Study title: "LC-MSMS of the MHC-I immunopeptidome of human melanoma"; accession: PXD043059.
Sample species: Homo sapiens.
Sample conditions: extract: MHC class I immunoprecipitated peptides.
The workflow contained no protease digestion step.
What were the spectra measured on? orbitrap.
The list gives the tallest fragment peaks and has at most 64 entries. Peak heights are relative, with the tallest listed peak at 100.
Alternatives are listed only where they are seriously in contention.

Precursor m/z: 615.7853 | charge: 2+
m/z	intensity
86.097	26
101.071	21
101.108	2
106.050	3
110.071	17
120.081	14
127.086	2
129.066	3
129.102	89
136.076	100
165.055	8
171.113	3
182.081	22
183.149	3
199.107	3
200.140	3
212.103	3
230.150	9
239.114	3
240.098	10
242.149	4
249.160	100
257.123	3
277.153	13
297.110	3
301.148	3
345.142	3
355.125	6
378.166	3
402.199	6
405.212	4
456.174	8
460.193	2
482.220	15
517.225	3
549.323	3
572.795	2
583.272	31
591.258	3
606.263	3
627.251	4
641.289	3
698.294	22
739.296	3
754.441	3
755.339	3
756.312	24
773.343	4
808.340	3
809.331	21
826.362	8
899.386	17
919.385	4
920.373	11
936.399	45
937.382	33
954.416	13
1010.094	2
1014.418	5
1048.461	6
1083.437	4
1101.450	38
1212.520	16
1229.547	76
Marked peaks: 182.081 y1 +Y | 297.110 y2 +D | 482.220 y4 +KG | 583.272 y5 +T | 698.294 y6 +D | 826.362 y7 +Q | 954.416 y8 +Q | 277.153 b2 +YI | 405.212 b3 +Q | 808.340 y7-H2O | 809.331 y7-NH3 | 936.399 y8-H2O | 937.382 y8-NH3 | 249.160 a2 | 230.150 internal TK | 242.149 internal IQ | 257.123 internal QQ | 301.148 internal KGD | 345.142 internal QDT | 402.199 internal DTKG | 86.097 immonium L/I | 101.071 immonium Q | 101.108 immonium K | 136.076 immonium Y
Assignment: YIQQDTKGDY
Confidence in the match: 99%
Lower-ranked matches: none found
Modifications: none; Chemical formula: C54H79N13O20; Calculated monoisotopic mass: 1229.5564 Da; Precursor error: -0.3 ppm; Backbone bonds with an ion: 7 of 9